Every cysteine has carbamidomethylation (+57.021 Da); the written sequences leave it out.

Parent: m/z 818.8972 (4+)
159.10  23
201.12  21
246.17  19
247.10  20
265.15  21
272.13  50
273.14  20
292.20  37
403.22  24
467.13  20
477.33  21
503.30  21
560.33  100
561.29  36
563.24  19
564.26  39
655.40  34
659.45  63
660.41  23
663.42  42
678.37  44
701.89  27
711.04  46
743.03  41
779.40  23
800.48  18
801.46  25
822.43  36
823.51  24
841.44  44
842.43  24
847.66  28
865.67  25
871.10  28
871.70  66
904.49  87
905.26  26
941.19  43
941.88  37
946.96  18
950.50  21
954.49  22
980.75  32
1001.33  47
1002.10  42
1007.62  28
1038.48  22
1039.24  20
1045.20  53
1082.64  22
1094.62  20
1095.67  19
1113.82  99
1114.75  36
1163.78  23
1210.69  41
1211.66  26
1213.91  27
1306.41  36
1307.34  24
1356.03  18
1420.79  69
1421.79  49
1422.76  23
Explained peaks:
- y5, 477.33
- y6 +S, 564.26
- y7 +N, 678.37
- y8 +Y, 841.44
- y9 +L, 954.49
- y10 +Q, 1082.64
- y11 +Q, 1210.69
- y13 +PI, 1420.79
- y13²⁺, 711.04
- y14²⁺ +H, 779.40
- y18²⁺, 980.75
- y19²⁺ +E, 1045.20
- y20²⁺ +H, 1113.82
- y20³⁺, 743.03
- y22²⁺ +TV, 1213.91
- y23³⁺ +N, 847.66
- y24²⁺ +A, 1306.41
- y24³⁺, 871.10
- y25²⁺ +V, 1356.03
- y26³⁺ +Q, 946.96
- y27³⁺ +Y, 1001.33
- b3 +AAE, 272.13
- b5 +YQ, 563.24
- y4-NH3, 403.22
- y8 iso1, 842.43
- y11 iso1, 1211.66
- y13 iso1, 1421.79
Top hit: AAEYQVANTVHESESVHPIQQLYNSGGTSR
P(correct): 99%
Calculated monoisotopic mass: 3271.5494 Da | Precursor mass error: +3.1 ppm | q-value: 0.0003 | Protein: Uncharacterized protein (30M24.380, Q586P5) | Location: 174-203 | Precursor neutral mass: 3271.560 Da

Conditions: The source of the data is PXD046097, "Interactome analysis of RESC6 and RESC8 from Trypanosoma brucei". Organism of origin: Trypanosoma brucei. Conditions of this sample: strain: procyclic form 29-13; material: mitochondrial extract; extract: streptavidin pulldown of biotinylated proteins; genotype: RESC6-TurboID, RESC14 RNAi. The enzyme used for digestion was trypsin. Instrument: Orbitrap Fusion Lumos; fragmentation: HCD. MS2 resolution: low (0.5 m/z tolerance).